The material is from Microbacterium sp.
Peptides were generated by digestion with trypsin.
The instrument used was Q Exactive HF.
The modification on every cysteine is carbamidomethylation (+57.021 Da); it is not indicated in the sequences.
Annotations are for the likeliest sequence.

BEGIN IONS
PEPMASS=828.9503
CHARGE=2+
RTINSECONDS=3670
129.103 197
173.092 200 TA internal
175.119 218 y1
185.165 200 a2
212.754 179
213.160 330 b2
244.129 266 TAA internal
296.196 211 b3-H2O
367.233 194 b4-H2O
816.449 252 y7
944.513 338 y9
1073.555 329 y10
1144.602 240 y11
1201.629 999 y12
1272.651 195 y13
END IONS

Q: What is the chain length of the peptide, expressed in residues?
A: Residue count: 17.

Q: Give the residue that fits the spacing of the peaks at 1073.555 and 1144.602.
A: With a residue mass of 71.037, alanine (A) matches the gap of 71.047.

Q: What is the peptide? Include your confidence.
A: LVTAAGAEGASLQELAR
Chance of being right: 0.99

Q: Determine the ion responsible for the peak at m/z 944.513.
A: That peak, m/z 944.513, is y9: the last 9 residues (GASLQELAR), charge 1+.

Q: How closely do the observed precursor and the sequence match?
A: The calculated m/z is 828.9494, so the error is +1.1 ppm.